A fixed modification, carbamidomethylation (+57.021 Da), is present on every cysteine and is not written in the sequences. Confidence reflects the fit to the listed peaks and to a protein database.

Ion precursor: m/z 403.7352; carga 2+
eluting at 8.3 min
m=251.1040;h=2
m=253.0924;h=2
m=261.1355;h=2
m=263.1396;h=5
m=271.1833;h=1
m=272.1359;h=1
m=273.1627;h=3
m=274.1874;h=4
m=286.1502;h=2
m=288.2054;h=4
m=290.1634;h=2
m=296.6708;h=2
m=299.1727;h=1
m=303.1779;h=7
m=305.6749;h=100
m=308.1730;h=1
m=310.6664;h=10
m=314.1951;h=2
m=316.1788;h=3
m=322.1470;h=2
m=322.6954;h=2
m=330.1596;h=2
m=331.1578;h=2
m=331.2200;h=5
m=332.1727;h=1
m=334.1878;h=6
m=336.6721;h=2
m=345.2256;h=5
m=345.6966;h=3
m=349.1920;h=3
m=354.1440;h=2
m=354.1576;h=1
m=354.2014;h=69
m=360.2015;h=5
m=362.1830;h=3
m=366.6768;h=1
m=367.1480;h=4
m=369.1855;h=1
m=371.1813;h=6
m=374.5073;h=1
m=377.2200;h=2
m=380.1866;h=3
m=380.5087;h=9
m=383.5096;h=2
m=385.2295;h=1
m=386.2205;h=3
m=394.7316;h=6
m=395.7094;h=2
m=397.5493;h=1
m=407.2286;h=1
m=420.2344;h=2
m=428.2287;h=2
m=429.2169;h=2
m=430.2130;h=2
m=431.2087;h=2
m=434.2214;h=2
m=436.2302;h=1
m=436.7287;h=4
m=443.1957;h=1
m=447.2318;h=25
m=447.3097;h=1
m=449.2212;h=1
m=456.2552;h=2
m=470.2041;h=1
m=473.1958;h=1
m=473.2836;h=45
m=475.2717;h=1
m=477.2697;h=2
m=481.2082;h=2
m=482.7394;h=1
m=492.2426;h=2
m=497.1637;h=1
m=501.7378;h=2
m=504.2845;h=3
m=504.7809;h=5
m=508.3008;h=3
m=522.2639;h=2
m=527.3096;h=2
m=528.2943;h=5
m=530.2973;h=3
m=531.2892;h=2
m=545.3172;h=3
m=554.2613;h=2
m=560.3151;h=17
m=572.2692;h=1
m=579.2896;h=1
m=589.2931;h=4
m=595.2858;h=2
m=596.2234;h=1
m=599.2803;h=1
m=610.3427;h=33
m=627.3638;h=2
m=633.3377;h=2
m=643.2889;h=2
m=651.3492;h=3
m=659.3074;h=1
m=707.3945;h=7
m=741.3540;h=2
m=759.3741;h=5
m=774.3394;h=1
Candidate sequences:
1. VPHAVGAR (prob. 90%)
Modified residues: none
Error: -0.0 ppm
Explained intensity: 53%
Bonds covered: 4 of 7
Protein: exoribonuclease II (HNV28_19430, A0A7Y4MSH0)
Species: Myxococcus xanthus
Order not fixed by the main ion series: A4-V5, G6-R8
Peak assignments:
303.1779 y3
473.2836 y5
610.3427 y6
305.6749 y6(2+)
707.3945 y7
354.2014 y7(2+)
334.1878 b3
286.1502 y3-NH3
456.2552 y5-NH3
316.1788 b3-H2O
394.7316 p-H2O(2+)
299.1727 int(AVGA)
308.1730 int(HAV)

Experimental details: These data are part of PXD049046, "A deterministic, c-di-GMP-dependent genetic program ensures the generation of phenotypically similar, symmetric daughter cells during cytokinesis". The sample analysed here came from Myxococcus xanthus. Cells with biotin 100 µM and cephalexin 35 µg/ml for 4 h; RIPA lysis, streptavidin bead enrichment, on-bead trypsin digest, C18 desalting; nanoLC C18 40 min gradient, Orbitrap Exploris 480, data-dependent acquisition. Experimental condition: material: cells; treatment: biotin 100 µM and cephalexin 35 µg/ml; time: 4 h; medium: 1% CTT liquid medium; extract: streptavidin enrichment of biotinylated proteins, on-bead tryptic digest. Protease used: trypsin. These are HCD spectra acquired on Orbitrap Exploris 480.